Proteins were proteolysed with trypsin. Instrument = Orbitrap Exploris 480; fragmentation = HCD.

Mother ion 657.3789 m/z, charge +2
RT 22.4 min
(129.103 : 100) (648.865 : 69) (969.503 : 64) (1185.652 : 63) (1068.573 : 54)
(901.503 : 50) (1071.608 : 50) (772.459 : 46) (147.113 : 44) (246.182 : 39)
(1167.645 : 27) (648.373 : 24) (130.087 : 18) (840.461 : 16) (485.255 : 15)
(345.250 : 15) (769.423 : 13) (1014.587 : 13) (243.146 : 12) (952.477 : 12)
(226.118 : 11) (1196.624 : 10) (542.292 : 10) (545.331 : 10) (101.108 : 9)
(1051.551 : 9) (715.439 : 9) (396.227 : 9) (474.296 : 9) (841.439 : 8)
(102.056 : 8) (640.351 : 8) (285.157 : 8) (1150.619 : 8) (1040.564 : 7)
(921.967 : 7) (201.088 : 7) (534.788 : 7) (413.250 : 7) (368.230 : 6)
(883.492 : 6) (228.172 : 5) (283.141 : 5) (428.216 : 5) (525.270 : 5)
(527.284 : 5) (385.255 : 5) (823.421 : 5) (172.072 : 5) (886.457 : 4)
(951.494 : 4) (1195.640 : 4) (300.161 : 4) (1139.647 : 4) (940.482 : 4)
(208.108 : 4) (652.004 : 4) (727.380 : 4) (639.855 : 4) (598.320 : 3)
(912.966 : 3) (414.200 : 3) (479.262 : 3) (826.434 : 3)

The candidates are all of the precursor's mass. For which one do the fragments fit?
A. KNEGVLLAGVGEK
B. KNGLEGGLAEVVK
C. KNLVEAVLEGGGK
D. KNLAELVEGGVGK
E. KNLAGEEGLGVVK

B, sequence KNGLEGGLAEVVK. Ion types: b and y; matched: 6 for A, 21 for B, 5 for C, 5 for D and 11 for E.

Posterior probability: 99%
What each peak is:
147.113,y1
246.182,y2
345.250,y3
474.296,y4
545.331,y5
715.439,y7
772.459,y8
901.503,y9
1014.587,y10
1071.608,y11
1185.652,y12
243.146,b2
413.250,b4
542.292,b5
769.423,b8
840.461,b9
969.503,b10
485.255,b10^2+
1068.573,b11
534.788,b11^2+
1167.645,b12
129.103,y1-H2O
130.087,y1-NH3
228.172,y2-H2O
883.492,y9-H2O
226.118,b2-NH3
283.141,b3-NH3
396.227,b4-NH3
525.270,b5-NH3
951.494,b10-H2O
952.477,b10-NH3
1051.551,b11-NH3
1150.619,b12-NH3
101.108,a1
385.255,a4
1139.647,a12
648.373,precursor-H2O^2+
648.865,precursor-NH3^2+
172.072,int(NG)
201.088,int(AE)
285.157,int(NGL)
414.200,int(NGLE)
102.056,imm(E)